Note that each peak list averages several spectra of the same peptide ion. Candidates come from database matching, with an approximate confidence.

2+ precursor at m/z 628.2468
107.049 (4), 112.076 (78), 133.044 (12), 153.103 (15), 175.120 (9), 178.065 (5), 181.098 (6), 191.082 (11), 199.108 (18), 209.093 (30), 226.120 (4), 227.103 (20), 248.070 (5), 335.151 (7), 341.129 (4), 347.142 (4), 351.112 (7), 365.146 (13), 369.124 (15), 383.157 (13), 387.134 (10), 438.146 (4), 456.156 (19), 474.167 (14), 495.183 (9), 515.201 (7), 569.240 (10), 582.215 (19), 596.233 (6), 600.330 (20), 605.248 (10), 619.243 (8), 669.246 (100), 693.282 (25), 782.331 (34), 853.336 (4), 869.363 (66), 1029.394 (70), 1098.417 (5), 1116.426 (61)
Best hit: (ac)-PSC(cam)SISSC(cam)C(cam)R
How sure: 99%
Modified residues: acetylation on the N-terminus, carbamidomethylation on C3, carbamidomethylation on C8 and carbamidomethylation on C9; Intensity explained: 82%; Residues whose order the peaks leave open: none
Peak labels:
107.049 4 ?
112.076 78 a1
133.044 12 imm(C(cam))
153.103 15 ?
175.120 9 y1
178.065 5 ?
181.098 6 ?
191.082 11 ?
199.108 18 a2
209.093 30 b2-H2O
226.120 4 ?
227.103 20 b2
248.070 5 internal SC(cam)
335.151 7 y2
341.129 4 ?
347.142 4 ?
351.112 7 ?
365.146 13 ?
369.124 15 b3-H2O
383.157 13 y6-NH3^2
387.134 10 b3
438.146 4 ?
456.156 19 b4-H2O
474.167 14 b4
495.183 9 y3
515.201 7 y8^2
569.240 10 b5-H2O
582.215 19 y4
596.233 6 ?
600.330 20 ?
605.248 10 ?
619.243 8 precursor-H2O^2
669.246 100 y5
693.282 25 ?
782.331 34 y6
853.336 4 ?
869.363 66 y7
1029.394 70 y8
1098.417 5 y9-H2O
1116.426 61 y9

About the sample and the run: This one is from Homo sapiens. Note that fragmentation was by HCD.